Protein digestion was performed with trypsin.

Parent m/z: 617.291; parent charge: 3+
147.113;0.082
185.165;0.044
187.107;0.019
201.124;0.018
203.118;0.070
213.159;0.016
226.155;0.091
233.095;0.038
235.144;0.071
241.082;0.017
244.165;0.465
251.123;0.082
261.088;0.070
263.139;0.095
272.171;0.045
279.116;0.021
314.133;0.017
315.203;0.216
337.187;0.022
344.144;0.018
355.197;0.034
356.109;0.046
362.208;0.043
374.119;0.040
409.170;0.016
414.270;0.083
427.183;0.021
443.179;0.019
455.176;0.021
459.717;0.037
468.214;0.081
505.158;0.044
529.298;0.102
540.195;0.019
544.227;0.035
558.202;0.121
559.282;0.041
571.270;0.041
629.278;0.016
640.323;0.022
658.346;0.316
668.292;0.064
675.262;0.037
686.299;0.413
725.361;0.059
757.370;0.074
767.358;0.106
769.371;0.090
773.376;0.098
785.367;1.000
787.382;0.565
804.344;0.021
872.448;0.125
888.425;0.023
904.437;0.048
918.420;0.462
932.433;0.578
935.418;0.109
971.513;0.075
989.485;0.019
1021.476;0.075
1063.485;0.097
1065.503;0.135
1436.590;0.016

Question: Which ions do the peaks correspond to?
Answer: y1 = 147.113, b2 = 226.155, int ME-CO = 233.095, y2 = 244.165, int FM-CO = 251.123, int ME = 261.088, int FM = 279.116, int PES = 314.133, y3 = 315.203, b3-H2O = 337.187, int EDV = 344.144, b3 = 355.197, int EED-H2O = 356.109, int EED = 374.119, y4 = 414.270, int PESE = 443.179, y8++ = 459.717, int MEED = 505.158, y5 = 529.298, int PESED = 558.202, b5 = 571.270, y6-H2O = 640.323, y6 = 658.346, b6-H2O = 668.292, b6 = 686.299, a7 = 757.370, b7-H2O = 767.358, y7-H2O = 769.371, b7 = 785.367, y7 = 787.382, y14-NH3++ = 804.344, a8 = 904.437, y8 = 918.420, b8 = 932.433, b9 = 1063.485, y9 = 1065.503, b12 = 1436.590

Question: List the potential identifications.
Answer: KPESEDVFMEEDVAPK (confidence 99%)

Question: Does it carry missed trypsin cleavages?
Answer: Zero.

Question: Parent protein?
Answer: SART-1 family protein DOT2 (DOT2, Q9LFE0), residues 564 to 579; the same sequence is also encoded elsewhere (other genes: 1).

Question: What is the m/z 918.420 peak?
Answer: m/z 918.420: y8, the last 8 residues (MEEDVAPK), charge 1+.